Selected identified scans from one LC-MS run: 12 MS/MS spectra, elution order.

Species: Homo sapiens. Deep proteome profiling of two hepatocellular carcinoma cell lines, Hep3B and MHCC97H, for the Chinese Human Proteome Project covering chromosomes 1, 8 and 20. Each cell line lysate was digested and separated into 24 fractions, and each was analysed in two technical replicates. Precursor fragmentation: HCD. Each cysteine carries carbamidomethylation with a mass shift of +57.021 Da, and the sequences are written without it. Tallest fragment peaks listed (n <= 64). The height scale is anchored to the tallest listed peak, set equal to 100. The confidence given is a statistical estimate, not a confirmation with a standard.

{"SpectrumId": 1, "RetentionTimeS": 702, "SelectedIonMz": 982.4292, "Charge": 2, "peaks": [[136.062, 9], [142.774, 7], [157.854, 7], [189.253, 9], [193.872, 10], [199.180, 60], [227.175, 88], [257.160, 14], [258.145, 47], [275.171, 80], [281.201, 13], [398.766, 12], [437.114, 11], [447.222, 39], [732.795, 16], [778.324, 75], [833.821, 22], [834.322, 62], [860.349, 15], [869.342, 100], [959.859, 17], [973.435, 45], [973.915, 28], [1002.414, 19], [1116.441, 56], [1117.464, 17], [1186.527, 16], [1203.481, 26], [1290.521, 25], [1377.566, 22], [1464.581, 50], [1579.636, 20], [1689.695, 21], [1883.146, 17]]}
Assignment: LLASDSSSSGGSHSEDGDQK
How sure: secure
Elemental formula: C76H122N24O37
Calculated monoisotopic mass: 1962.8403 Da
Cleavages seen: 12 of 19
Ion assignments: y18^2+ at 869.342, b2 at 227.175, y2 at 275.171, y7 at 778.324, a2 at 199.180, y11 at 1116.441, y15 at 1464.581, y2-NH3 at 258.145, p-H2O^2+ at 973.435, y4 at 447.222, p-NH3^2+ at 973.915, y12 at 1203.481, y13 at 1290.521, y17^2+ at 833.821, y14 at 1377.566, b18 at 1689.695, y16 at 1579.636, y9 at 1002.414, y15^2+ at 732.795, b13 at 1186.527, y18-H2O^2+ at 860.349, y2-H2O at 257.160

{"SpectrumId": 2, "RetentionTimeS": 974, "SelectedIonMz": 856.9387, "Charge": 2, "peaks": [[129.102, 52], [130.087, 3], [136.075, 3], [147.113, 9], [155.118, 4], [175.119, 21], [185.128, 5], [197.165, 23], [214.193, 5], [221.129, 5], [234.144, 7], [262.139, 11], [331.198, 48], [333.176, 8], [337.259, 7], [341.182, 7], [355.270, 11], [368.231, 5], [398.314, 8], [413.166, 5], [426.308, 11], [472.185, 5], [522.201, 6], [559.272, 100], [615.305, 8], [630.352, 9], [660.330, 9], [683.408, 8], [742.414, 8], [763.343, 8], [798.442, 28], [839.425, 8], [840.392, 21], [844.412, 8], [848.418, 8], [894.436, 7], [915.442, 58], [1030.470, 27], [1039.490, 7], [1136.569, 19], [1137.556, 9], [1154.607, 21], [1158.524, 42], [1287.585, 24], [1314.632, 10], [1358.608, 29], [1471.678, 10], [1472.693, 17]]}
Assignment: KIIAEGAN(+0.98)GPTTPEADK
How sure: secure
Elemental formula: C73H121N19O28
Calculated monoisotopic mass: 1711.8628 Da
Cleavages seen: 10 of 16
Ion assignments: y5 at 559.272, y9 at 915.442, y1-H2O at 129.102, y12 at 1158.524, y14 at 1358.608, b8 at 798.442, y10 at 1030.470, b12 at 1154.607, y15 isotope at 1472.693, b4 at 426.308, b3 at 355.270, y2 at 262.139, y15 at 1471.678, y1 at 147.113, p-NH3^2+ at 848.418, a4 at 398.314, b7 at 683.408, y3 at 333.176, b3-H2O at 337.259, a2 at 214.193, internal PEAD at 413.166, internal IA at 185.128, y1-NH3 at 130.087

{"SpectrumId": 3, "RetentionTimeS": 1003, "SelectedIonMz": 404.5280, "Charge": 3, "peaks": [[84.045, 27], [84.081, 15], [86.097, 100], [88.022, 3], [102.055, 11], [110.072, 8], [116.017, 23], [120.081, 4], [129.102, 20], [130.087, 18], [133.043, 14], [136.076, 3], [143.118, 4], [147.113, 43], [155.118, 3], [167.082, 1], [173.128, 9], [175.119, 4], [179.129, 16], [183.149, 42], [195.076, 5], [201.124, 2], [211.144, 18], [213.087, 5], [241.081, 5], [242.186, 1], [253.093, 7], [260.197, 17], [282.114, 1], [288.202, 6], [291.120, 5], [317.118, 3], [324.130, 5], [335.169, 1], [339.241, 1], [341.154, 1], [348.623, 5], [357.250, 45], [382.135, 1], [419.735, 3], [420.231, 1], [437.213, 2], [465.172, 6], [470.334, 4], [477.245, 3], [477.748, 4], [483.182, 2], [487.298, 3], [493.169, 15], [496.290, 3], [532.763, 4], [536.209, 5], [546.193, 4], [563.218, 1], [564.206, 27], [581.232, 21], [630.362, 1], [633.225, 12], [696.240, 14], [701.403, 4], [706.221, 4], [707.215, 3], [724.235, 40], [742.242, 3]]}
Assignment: EEDHACIPIK
How sure: secure
Elemental formula: C51H82N14O18S
Calculated monoisotopic mass: 1210.5652 Da
Cleavages seen: 8 of 9
Ion assignments: Imm-L/I at 86.097, y3 at 357.250, y1 at 147.113, internal IP-CO at 183.149, b6-H2O at 724.235, b5-H2O at 564.206, Imm-E-H2O at 84.045, y1-H2O at 129.102, y1-NH3 at 130.087, internal IP at 211.144, y2 at 260.197, y3^2+ at 179.129, b4-H2O at 493.169, Imm-K-NH3 at 84.081, Imm-C(cam) at 133.043, a1 at 102.055, Imm-H at 110.072, internal DH at 253.093, b2-H2O at 241.081, internal DHA at 324.130, y9-H2O^2+ at 532.763, y4 at 470.334, y6 at 701.403, y7^2+ at 419.735, y8^2+ at 477.245, b6 at 742.242, internal EDH at 382.135, y2-H2O at 242.186, y3-H2O at 339.241, y5 at 630.362

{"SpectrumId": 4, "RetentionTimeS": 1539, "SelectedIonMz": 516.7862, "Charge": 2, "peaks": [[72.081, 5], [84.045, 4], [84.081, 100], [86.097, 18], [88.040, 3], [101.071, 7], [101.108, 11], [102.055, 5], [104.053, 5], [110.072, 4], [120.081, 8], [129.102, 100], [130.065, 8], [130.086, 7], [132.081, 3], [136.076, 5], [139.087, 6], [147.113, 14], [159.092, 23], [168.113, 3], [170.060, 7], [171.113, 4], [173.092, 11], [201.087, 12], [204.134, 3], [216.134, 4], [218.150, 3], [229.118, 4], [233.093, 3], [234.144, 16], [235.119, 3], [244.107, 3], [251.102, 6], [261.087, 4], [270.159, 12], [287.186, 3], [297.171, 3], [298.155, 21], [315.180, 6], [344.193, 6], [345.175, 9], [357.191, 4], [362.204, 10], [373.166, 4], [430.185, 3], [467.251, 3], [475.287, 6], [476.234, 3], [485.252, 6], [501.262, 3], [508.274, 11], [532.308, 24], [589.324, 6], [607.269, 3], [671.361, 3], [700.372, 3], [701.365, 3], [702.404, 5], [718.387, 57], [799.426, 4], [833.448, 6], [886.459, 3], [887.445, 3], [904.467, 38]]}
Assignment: KWWGLQSK
How sure: secure
Elemental formula: C50H73N13O11
Calculated monoisotopic mass: 1031.5553 Da
Cleavages seen: 7 of 7
Ion assignments: Imm-K-NH3 at 84.081, y1-H2O at 129.102, y6 at 718.387, y7 at 904.467, y5 at 532.308, Imm-W at 159.092, b2-NH3 at 298.155, Imm-L/I at 86.097, y2 at 234.144, y1 at 147.113, p-NH3^2+ at 508.274, a1 at 101.108, y3 at 362.204, y3-NH3 at 345.175, y1-NH3 at 130.086, Imm-Q at 101.071, internal WGLQ at 485.252, y4 at 475.287, b2 at 315.180, y3-H2O at 344.193, internal WGL at 357.191, Imm-Q-NH3 at 84.045, b6 at 799.426, internal GL at 171.113, internal WW at 373.166, y2-H2O at 216.134, y6-H2O at 700.372, y6-NH3 at 701.365, internal WG at 244.107, y7-NH3 at 887.445, b5 at 671.361, b3 at 501.262, b2-H2O at 297.171, b7 at 886.459, a2 at 287.186, internal WWG at 430.185

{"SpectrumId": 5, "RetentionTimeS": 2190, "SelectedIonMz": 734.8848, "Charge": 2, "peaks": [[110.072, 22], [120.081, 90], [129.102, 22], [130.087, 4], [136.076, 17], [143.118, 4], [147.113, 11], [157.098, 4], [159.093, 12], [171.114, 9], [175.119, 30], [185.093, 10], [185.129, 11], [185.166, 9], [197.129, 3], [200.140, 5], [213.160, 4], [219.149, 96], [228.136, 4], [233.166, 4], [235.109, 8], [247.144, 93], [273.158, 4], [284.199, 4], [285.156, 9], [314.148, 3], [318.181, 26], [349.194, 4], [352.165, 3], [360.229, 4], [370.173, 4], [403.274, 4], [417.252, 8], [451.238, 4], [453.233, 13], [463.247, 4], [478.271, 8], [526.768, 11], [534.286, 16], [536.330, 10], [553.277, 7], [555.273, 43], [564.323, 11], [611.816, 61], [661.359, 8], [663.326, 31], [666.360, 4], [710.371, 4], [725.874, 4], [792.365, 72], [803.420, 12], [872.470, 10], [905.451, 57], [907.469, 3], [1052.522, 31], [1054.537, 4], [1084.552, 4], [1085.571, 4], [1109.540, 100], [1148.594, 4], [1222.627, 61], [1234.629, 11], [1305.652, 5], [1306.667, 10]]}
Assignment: FVIGFIEEACKR
How sure: secure
Elemental formula: C67H105N17O18S
Calculated monoisotopic mass: 1467.7544 Da
Cleavages seen: 10 of 11
Ion assignments: y9 at 1109.540, a2 at 219.149, b2 at 247.144, Imm-F at 120.081, y6 at 792.365, y10 at 1222.627, y10^2+ at 611.816, y7 at 905.451, y9^2+ at 555.273, y8 at 1052.522, y5 at 663.326, y1 at 175.119, internal IGF at 318.181, y4 at 534.286, y7^2+ at 453.233, y8^2+ at 526.768, b5 at 564.323, internal IG at 171.114, internal VI-CO at 185.166, b4 at 417.252, y11^2+ at 661.359, p-H2O^2+ at 725.874, internal VI at 213.160, y3 at 463.247, b3 at 360.229, internal IG-CO at 143.118

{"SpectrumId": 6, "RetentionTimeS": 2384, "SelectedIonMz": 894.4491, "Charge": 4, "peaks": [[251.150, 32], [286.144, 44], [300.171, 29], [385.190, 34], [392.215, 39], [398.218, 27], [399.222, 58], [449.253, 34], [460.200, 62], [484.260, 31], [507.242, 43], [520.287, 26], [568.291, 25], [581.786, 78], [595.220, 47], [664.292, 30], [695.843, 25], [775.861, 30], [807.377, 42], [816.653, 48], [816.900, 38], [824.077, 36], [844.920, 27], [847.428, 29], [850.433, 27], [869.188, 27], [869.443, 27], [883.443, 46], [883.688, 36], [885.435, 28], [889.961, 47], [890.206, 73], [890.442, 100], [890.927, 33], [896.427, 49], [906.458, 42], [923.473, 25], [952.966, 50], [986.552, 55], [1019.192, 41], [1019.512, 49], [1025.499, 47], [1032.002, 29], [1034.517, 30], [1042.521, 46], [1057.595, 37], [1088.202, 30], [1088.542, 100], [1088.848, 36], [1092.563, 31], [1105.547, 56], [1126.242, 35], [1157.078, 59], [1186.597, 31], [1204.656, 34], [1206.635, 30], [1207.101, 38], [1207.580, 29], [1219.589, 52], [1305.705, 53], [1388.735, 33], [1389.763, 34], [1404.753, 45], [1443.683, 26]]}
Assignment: TPLHAAAFTDHVECLQLLLSHNAQVNSVDSTGK picked at isotope +1
How sure: probable
Elemental formula: C154H245N45O51S
Calculated monoisotopic mass: 3572.7682 Da
Cleavages seen: 18 of 32
Ion assignments: y11-NH3 at 1088.542, b11^2+ at 581.786, y21^2+ at 1157.078, y11 at 1105.547, y12 at 1219.589, b17^2+ at 952.966, b16^2+ at 896.427, b10 at 1025.499, y29^3+ at 1042.521, y17-NH3^2+ at 883.443, y5 at 507.242, y8 at 807.377, y9 at 906.458, y4 at 392.215, b4 at 449.253, internal LH at 251.150, y20^2+ at 1092.563, y22^2+ at 1206.635, y10 at 1034.517, b14^2+ at 775.861, y30^3+ at 1088.202, b23^3+ at 847.428, y23^3+ at 850.433, b5 at 520.287, y14 at 1443.683, b13^2+ at 695.843

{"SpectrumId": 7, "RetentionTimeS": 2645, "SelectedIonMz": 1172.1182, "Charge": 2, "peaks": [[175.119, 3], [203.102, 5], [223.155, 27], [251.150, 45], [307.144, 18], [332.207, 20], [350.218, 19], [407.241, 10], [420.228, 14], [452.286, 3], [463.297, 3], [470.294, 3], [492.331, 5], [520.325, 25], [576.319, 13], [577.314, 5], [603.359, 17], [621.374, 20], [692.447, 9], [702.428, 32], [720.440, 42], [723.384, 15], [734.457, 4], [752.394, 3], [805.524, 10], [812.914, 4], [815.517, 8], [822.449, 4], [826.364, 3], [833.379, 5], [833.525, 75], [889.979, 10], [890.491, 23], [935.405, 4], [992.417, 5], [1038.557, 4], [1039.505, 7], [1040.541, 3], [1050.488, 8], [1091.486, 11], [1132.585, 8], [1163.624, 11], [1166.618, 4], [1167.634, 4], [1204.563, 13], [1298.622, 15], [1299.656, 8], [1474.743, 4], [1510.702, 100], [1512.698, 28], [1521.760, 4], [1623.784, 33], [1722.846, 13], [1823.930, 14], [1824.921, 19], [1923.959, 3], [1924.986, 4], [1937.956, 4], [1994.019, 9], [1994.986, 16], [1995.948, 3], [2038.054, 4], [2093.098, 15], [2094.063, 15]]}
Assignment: HLVGLTVIPDSTAGCVFGVICK
How sure: secure
Elemental formula: C104H171N27O30S2
Calculated monoisotopic mass: 2342.2127 Da
Cleavages seen: 15 of 21
Ion assignments: y14 at 1510.702, b8 at 833.525, b2 at 251.150, b7 at 720.440, y15 at 1623.784, b7-H2O at 702.428, a2 at 223.155, b5 at 520.325, b3-H2O at 332.207, b6 at 621.374, b3 at 350.218, b18 at 1824.921, y2 at 307.144, b6-H2O at 603.359, y12 at 1298.622, y6 at 723.384, y20 at 2093.098, y3 at 420.228, y5 at 576.319, y16 at 1722.846, b4 at 407.241, a8 at 805.524, y19 at 1994.019, a7 at 692.447, b8-H2O at 815.517, y9 at 1039.505, a5 at 492.331, y7 at 822.449, b15 at 1521.760, b15-H2O^2+ at 752.394

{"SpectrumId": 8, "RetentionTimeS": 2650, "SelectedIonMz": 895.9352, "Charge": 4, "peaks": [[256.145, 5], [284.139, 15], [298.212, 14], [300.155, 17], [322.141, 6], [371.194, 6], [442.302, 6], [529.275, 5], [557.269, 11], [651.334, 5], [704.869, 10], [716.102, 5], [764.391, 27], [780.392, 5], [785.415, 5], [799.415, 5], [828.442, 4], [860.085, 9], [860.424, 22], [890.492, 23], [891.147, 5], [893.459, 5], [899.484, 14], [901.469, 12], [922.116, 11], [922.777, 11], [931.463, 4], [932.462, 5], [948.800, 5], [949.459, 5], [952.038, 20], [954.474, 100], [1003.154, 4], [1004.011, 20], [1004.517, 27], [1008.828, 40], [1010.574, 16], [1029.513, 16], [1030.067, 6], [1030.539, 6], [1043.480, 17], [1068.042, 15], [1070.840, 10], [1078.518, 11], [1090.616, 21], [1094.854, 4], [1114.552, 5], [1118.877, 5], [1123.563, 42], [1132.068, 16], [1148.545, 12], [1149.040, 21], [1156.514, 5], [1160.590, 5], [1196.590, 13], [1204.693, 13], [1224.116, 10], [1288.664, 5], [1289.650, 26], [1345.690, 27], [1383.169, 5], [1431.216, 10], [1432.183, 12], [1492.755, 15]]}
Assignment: VEAAWYPWWEQQGFFKPEYGRPNVSAANPR
How sure: probable
Elemental formula: C169H230N44O44
Calculated monoisotopic mass: 3579.7113 Da
Cleavages seen: 13 of 29
Ion assignments: y24^3+ at 954.474, y20-NH3^2+ at 1123.563, y25^3+ at 1008.828, y14^2+ at 764.391, y18^2+ isotope at 1004.517, y22^2+ at 1289.650, y22^3+ isotope at 860.424, y18^2+ at 1004.011, b3 at 300.155, y20^2+ at 1132.068, y19^2+ at 1068.042, internal PW at 284.139, y21^2+ at 1196.590, y23^3+ at 922.116, b5 at 557.269, y26^3+ at 1070.840, y24^2+ at 1431.216, y22^3+ at 860.085, b4 at 371.194, internal PW-CO at 256.145, y12^2+ at 651.334, a5 at 529.275, y16-NH3^2+ at 893.459, y8 at 828.442
Looks chimeric with: ALLFGDYLPQNIQAAR (2+), giving b3 at 298.212, b7 at 780.392, y9 at 1010.574, y11 at 1288.664, y12 at 1345.690, y13 at 1492.755

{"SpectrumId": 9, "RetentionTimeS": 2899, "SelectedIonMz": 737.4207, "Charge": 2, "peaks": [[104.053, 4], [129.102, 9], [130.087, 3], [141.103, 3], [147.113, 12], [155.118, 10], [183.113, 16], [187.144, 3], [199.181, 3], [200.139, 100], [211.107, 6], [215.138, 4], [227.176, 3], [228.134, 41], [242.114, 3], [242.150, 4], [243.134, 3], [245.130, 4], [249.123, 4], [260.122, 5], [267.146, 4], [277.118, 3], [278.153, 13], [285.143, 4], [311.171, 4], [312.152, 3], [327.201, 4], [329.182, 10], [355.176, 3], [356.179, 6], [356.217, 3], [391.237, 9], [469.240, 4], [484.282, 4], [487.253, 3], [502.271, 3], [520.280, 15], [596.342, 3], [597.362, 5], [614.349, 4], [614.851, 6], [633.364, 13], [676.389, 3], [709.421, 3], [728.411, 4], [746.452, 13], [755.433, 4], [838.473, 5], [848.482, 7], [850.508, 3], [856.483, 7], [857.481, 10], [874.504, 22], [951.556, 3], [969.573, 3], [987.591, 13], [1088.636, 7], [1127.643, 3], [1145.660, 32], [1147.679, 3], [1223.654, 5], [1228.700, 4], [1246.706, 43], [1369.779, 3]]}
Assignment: NLTGTIQLLEIMK
How sure: secure
Elemental formula: C65H116N16O20S
Calculated monoisotopic mass: 1472.8273 Da
Cleavages seen: 11 of 12
Ion assignments: a2 at 200.139, y11 at 1246.706, b2 at 228.134, y10 at 1145.660, y7 at 874.504, y4 at 520.280, y6 at 746.452, y5 at 633.364, y8 at 987.591, y2 at 278.153, y1 at 147.113, b3 at 329.182, y7-NH3 at 857.481, y3 at 391.237, y1-H2O at 129.102, y9 at 1088.636, b2-NH3 at 211.107, y11-H2O^2+ at 614.851, internal TGT at 260.122, internal LT at 215.138, b5-H2O at 469.240, Imm-M at 104.053, p-H2O^2+ at 728.411, y11-H2O at 1228.700, internal IM at 245.130, b3-H2O at 311.171, internal IQ at 242.150, b3-NH3 at 312.152, y1-NH3 at 130.087, internal LL-CO at 199.181, b5 at 487.253, internal LT-CO at 187.144, y4-H2O at 502.271, internal LLE at 356.217, y10-H2O at 1127.643, internal LE at 243.134, internal TGT-H2O at 242.114, y8-H2O at 969.573, internal LL at 227.176

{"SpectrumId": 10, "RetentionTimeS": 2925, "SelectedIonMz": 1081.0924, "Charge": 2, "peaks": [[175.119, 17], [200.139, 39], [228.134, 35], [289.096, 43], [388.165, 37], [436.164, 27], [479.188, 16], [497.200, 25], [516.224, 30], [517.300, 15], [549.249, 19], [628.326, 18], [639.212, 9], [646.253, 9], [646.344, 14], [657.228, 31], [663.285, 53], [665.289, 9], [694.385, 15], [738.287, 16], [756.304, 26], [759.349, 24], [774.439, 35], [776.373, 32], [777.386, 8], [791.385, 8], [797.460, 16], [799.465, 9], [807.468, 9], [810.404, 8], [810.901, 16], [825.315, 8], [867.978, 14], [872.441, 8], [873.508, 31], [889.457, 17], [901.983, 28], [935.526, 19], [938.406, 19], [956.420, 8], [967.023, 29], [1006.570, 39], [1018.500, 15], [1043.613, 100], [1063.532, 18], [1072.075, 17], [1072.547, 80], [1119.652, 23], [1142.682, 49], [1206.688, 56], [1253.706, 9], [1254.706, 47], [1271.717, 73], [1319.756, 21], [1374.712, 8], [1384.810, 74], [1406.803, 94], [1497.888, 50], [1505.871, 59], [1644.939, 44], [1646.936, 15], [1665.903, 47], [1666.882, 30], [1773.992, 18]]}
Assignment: NICQFLLEVGIVKEEQLK picked at isotope +1
How sure: probable
Elemental formula: C97H162N24O29S
Calculated monoisotopic mass: 2159.1660 Da
Cleavages seen: 12 of 17
Ion assignments: y9 at 1043.613, y12 at 1384.810, y11 at 1271.717, b5 at 663.285, y13 at 1497.888, y10 at 1142.682, y11-NH3 at 1254.706, y14 at 1644.939, internal CQ at 289.096, a2 at 200.139, b3 at 388.165, y6 at 774.439, b2 at 228.134, b6 at 776.373, y7 at 873.508, b4 at 516.224, y16^2+ at 967.023, internal CQF at 436.164, b6-NH3 at 759.349, internal ICQF at 549.249, y5-H2O at 628.326, p-NH3^2+ at 1072.075, b7 at 889.457, b8 at 1018.500, y4 at 517.300, y5 at 646.344, b5-NH3 at 646.253, y11-H2O at 1253.706, b7-NH3 at 872.441
Looks chimeric with: ETEHCVSLSLAQLSATIFR (2+), giving y1 at 175.119, b4 at 497.200, b5 at 657.228, y6 at 694.385, y7 at 807.468, y8 at 935.526, b8 at 956.420, y9 at 1006.570, y10 at 1119.652, y11 at 1206.688, y13 at 1406.803, y14 at 1505.871, y15 at 1665.903

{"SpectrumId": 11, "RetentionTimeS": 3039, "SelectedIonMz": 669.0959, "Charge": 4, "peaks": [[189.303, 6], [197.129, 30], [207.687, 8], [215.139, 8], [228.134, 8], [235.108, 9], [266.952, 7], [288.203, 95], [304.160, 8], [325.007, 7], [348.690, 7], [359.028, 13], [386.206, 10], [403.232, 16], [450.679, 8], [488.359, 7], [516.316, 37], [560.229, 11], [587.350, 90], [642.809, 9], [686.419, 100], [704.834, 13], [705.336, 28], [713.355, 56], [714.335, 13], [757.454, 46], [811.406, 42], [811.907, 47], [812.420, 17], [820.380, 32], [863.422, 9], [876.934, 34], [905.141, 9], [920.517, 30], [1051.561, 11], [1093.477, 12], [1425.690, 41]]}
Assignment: AFQAHKEENWALPVMYAVALDLR picked at isotope +1
How sure: probable
Elemental formula: C123H186N32O33S
Calculated monoisotopic mass: 2671.3581 Da
Cleavages seen: 10 of 22
Ion assignments: y6 at 686.419, y2 at 288.203, y5 at 587.350, b12^2+ at 713.355, b14^2+ isotope at 811.907, y7 at 757.454, b14^2+ at 811.406, b12 at 1425.690, y4 at 516.316, b15^2+ at 876.934, y8 at 920.517, internal PV at 197.129, b12-NH3^2+ isotope at 705.336, b7 at 812.420, y3 at 403.232, b12-NH3^2+ at 704.834, y9 at 1051.561, y3-NH3 at 386.206, internal YA at 235.108

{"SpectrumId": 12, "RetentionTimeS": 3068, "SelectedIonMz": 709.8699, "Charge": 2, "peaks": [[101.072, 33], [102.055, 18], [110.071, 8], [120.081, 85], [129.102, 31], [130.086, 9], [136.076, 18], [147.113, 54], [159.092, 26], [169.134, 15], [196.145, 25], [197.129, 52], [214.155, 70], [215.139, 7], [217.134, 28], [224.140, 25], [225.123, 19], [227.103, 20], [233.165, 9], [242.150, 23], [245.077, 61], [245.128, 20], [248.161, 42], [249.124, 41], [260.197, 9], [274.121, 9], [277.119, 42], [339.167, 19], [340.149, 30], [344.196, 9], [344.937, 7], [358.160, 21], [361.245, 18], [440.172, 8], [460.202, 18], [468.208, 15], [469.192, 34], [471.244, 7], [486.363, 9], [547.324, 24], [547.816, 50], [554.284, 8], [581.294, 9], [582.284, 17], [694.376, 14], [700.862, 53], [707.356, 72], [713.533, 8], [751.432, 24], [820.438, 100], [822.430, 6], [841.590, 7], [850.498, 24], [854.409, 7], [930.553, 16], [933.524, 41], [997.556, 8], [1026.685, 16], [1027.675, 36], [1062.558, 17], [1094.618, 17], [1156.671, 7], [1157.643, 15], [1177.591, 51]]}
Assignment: QLDEIICWLTK
How sure: secure
Elemental formula: C64H103N15O19S
Calculated monoisotopic mass: 1417.7275 Da
Cleavages seen: 9 of 10
Ion assignments: y6 at 820.438, y5 at 707.356, a2 at 214.155, internal DE at 245.077, y1 at 147.113, p-H2O^2+ at 700.862, internal LT-H2O at 197.129, y9 at 1177.591, y2 at 248.161, y7 at 933.524, b4-NH3 at 469.192, a1 at 101.072, y1-H2O at 129.102, b3-NH3 at 340.149, Imm-W at 159.092, b2-H2O at 224.140, y4 at 547.324, b2 at 242.150, internal LDE at 358.160, b3-H2O at 339.167, b2-NH3 at 225.123, internal ICW at 460.202, Imm-E at 102.055, y3 at 361.245, y8 at 1062.558, b4-H2O at 468.208, b6-H2O at 694.376, y1-NH3 at 130.086, b5-H2O at 581.294, internal IC at 274.121, internal LT at 215.139, internal LDEI at 471.244, b7-H2O at 854.409